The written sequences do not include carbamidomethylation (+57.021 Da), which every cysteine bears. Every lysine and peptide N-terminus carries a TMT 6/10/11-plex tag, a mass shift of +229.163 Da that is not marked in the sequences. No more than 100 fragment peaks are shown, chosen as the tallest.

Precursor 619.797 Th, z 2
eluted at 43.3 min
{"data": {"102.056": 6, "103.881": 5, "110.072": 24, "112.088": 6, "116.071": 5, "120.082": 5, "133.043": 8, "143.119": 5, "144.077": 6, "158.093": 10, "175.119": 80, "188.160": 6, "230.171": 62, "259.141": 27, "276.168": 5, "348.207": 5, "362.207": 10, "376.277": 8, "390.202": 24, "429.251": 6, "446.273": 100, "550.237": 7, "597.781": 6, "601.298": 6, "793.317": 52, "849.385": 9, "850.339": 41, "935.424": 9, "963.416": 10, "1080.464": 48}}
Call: CCQDGLTR, near certain, 99%
Modifications: only the fixed ones
Molecular formula: C45[13C]4H84N15[15N]O17S2
Share of listed intensity explained: 77%
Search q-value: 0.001
Species: Felis catus
Observed mass: 1237.579 Da
Peptide ends: one end was not made by the enzyme
Residues the ladder does not order: Q3-D4
Fragment assignments: y1 175.12; y2 276.17; y4 446.27; y7 849.39; b1 390.20; b2 550.24; b4 793.32; b5 850.34; b6 963.42; y1-17 158.09; y2-17 259.14; a1 362.21; a6 935.42; immonium R-17 112.09; immonium C(cam) 133.04; tag ion 230.17

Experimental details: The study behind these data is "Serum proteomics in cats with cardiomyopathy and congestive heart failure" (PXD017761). Sample source (organism): Felis catus. Recorded for this sample: material: serum. Digestion of the proteins employed trypsin. The mass spectrometer used for acquisition was Q Exactive.